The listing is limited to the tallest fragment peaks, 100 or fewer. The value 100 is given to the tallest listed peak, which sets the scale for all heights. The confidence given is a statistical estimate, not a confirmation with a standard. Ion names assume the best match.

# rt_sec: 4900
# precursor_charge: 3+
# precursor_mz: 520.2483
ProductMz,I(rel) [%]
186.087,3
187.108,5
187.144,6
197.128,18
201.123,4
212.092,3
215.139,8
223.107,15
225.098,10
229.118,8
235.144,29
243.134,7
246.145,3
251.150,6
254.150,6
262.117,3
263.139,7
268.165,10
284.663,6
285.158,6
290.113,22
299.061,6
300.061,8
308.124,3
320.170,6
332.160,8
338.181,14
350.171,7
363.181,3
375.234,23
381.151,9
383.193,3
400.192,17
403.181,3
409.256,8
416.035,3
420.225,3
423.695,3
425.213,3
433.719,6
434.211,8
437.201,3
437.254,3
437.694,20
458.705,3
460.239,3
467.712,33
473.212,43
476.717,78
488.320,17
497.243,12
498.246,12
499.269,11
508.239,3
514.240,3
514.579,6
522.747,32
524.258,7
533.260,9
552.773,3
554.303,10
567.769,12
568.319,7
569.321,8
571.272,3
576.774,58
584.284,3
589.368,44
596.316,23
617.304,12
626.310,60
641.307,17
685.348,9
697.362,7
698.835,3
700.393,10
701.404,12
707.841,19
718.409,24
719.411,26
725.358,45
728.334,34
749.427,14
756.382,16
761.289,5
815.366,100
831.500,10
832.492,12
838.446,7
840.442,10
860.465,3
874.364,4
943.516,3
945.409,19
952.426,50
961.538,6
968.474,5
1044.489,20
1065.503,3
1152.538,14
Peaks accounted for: 290.11 b3-18 | 308.12 b3 | 320.17 internal SIH-18 | 332.16 internal SYV-18 | 338.18 internal SIH | 350.17 internal SYV | 425.21 internal SIHS | 437.20 internal SYVS | 467.71 y8-18(2+) | 476.72 y8(2+) | 514.24 parent-18(3+) | 524.26 y9-18(2+) | 533.26 y9(2+) | 567.77 y10-18(2+) | 576.77 y10(2+) | 584.28 y4 | 617.30 y11-18(2+) | 626.31 y11(2+) | 641.31 y5 | 698.84 y12-18(2+) | 707.84 y12(2+) | 728.33 y6 | 815.37 y7 | 952.43 y8 | 1065.50 y9 | 1152.54 y10
ID: GSYVSIHSSGFRDF
ID confidence: 99%
Chemical formula: C70H99N19O22
Calculated monoisotopic mass: 1557.7212 Da
Share of listed intensity explained: 42%
Residues the ladder does not order: G1-S2, F11-F14

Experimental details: Source organism: Homo sapiens. The sample: run type: fraction series; material: cell lysate tryptic digest; method: 2D SCX-RP UHPLC-MS/MS, long gradients; fraction: SCX 50 mM salt step. The fragments were produced by HCD.